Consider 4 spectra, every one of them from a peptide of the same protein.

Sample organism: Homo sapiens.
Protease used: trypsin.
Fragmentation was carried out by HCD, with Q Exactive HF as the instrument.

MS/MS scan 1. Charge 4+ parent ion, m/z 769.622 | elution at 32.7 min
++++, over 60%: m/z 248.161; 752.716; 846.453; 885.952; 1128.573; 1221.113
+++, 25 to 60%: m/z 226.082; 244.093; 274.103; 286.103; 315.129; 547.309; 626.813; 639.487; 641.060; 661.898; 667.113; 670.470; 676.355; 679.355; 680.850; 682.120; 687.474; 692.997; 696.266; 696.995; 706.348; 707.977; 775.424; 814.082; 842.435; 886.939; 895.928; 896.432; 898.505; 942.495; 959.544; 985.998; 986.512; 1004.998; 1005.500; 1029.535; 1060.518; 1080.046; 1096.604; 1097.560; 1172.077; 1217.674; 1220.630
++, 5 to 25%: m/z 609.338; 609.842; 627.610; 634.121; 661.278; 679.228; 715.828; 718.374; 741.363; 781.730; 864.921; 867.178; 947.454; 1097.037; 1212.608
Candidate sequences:
- SSSADSTPSPTSSLSSEDKQHLAVELADTK [confident]
Peaks accounted for: 248.161 -> y2, 547.309 -> y5, 676.355 -> y6, 775.424 -> y7, 846.453 -> y8, 959.544 -> y9, 1096.604 -> y10, 842.435 -> y15^2+, 885.952 -> y16^2+, 942.495 -> y17^2+, 985.998 -> y18^2+, 1029.535 -> y19^2+, 1080.046 -> y20^2+, 1128.573 -> y21^2+, 752.716 -> y21^3+, 1172.077 -> y22^2+, 781.730 -> y22^3+, 1220.630 -> y23^2+, 814.082 -> y23^3+, 244.093 -> b3-18, 315.129 -> b4-18, 274.103 -> internal SAD

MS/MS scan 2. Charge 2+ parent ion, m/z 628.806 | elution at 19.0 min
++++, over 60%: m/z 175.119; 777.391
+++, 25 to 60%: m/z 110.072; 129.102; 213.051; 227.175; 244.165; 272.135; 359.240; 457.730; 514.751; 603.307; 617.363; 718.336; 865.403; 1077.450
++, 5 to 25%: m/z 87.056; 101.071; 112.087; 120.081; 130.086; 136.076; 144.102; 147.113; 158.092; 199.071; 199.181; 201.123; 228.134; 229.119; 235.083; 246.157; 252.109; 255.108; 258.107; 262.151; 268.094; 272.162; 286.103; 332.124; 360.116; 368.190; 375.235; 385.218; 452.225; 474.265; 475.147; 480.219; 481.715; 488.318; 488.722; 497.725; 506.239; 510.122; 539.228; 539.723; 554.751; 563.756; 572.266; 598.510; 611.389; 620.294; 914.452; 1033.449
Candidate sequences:
- LDNHC(cam)ELLSR [confident]
Peaks accounted for: 175.119 -> y1, 262.151 -> y2, 375.235 -> y3, 488.318 -> y4, 617.363 -> y5, 777.391 -> y6, 914.452 -> y7, 457.730 -> y7^2+, 514.751 -> y8^2+, 572.266 -> y9^2+, 229.119 -> b2, 480.219 -> b4, 158.092 -> y1-17, 506.239 -> y8-17^2+, 563.756 -> y9-17^2+, 201.123 -> a2, 452.225 -> a4, 620.294 -> p-17^2+, 199.181 -> internal LL-28, 227.175 -> internal LL, 252.109 -> internal NH, 87.056 -> immonium N, 110.072 -> immonium H, 112.087 -> immonium R-17

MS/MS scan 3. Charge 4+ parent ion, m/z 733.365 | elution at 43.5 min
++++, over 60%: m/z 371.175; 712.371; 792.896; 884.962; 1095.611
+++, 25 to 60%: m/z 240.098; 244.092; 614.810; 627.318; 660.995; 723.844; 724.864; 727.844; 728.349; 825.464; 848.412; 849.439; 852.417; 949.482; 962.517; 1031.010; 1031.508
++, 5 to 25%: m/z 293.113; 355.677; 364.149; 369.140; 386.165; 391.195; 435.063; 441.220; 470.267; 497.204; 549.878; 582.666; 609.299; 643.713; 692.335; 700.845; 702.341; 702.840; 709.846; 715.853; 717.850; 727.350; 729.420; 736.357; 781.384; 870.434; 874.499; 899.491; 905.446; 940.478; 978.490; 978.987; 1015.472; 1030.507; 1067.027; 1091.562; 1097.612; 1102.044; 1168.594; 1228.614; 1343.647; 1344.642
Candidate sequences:
- QQEQLTAAYEALLQDHEHLGTLHER [confident]
Peaks accounted for: 441.220 -> y3, 712.371 -> y6, 825.464 -> y7, 962.517 -> y8, 1091.562 -> y9, 1228.614 -> y10, 614.810 -> y10^2+, 1343.647 -> y11, 736.357 -> y12^2+, 792.896 -> y13^2+, 849.439 -> y14^2+, 884.962 -> y15^2+, 949.482 -> y16^2+, 1031.010 -> y17^2+, 1102.044 -> y19^2+, 386.165 -> b3, 627.318 -> b5, 728.349 -> b6, 870.434 -> b8, 727.350 -> y12-18^2+, 727.844 -> y12-17^2+, 940.478 -> y16-18^2+, 240.098 -> b2-17, 369.140 -> b3-17, 497.204 -> b4-17, 609.299 -> b5-18, 781.384 -> b7-18, 852.417 -> b8-18, 1015.472 -> b9-18, 244.092 -> internal QD, 293.113 -> internal YE, 364.149 -> internal AYE, 1031.508 -> y17^2+ 13C, 1344.642 -> y11 13C

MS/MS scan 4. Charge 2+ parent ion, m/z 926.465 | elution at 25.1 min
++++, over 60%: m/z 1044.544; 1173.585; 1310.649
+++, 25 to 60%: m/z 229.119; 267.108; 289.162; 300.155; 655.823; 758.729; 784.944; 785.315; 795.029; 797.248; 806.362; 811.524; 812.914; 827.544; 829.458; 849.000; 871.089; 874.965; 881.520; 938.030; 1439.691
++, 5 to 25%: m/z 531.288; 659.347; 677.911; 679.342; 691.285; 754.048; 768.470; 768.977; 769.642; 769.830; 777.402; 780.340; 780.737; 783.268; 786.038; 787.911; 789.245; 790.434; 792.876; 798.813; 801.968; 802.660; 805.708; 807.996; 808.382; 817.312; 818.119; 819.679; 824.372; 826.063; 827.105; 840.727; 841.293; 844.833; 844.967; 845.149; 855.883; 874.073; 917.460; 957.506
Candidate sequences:
- VEALEHESQGLQLENR [confident]
Peaks accounted for: 289.162 -> y2, 531.288 -> y4, 659.347 -> y5, 829.458 -> y7, 957.506 -> y8, 1044.544 -> y9, 1173.585 -> y10, 1310.649 -> y11, 655.823 -> y11^2+, 1439.691 -> y12, 229.119 -> b2, 300.155 -> b3, 679.342 -> b6, 808.382 -> b7, 917.460 -> p-18^2+

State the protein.
Protein Daple (CCDC88C, Q9P219).